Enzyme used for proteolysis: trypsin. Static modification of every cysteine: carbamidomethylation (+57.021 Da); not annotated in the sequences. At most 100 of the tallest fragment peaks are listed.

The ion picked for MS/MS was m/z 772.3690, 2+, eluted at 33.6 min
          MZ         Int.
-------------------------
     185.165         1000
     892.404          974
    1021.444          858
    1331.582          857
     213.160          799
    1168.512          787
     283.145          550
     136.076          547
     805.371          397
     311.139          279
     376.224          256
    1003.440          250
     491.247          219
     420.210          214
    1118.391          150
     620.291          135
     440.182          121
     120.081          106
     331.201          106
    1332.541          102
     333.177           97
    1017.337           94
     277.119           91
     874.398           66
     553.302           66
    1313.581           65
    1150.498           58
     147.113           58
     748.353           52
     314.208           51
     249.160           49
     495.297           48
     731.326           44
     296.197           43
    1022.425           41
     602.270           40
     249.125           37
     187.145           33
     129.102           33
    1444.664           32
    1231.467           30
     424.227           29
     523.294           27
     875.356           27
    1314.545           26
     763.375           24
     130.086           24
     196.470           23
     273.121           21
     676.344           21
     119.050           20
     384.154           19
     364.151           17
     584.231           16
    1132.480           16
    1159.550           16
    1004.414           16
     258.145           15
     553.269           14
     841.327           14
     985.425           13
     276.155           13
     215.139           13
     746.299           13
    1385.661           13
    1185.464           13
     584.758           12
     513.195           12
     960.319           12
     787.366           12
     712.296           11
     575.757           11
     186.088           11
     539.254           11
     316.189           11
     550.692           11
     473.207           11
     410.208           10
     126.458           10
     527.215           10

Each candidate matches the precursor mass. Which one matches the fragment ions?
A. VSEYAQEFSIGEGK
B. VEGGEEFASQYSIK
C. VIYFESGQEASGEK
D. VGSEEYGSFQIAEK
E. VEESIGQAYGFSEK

Option C.

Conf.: 99%
Annotated peaks:
120.081 immonium F
129.102 y1-H2O
130.086 y1-NH3
136.076 immonium Y
147.113 y1
185.165 a2
186.088 int(GQ)
213.160 b2
249.125 int(FE-CO)
258.145 y2-H2O
273.121 int(SGQ)
276.155 y2
277.119 int(FE)
283.145 int(YF-CO)
311.139 int(YF)
333.177 y3
364.151 int(FES)
376.224 b3
420.210 y4
424.227 int(IYF)
440.182 int(YFE)
491.247 y5
495.297 a4
523.294 b4
527.215 int(YFES)
553.269 int(IYFE)
575.757 y11-H2O++
584.758 y11++
620.291 y6
731.326 y7-NH3
748.353 y7
787.366 y8-H2O
805.371 y8
874.398 y9-H2O
892.404 y9
1003.440 y10-H2O
1004.414 y10-NH3
1021.444 y10
1150.498 y11-H2O
1168.512 y11
1313.581 y12-H2O
1314.545 y12-NH3
1331.582 y12
1444.664 y13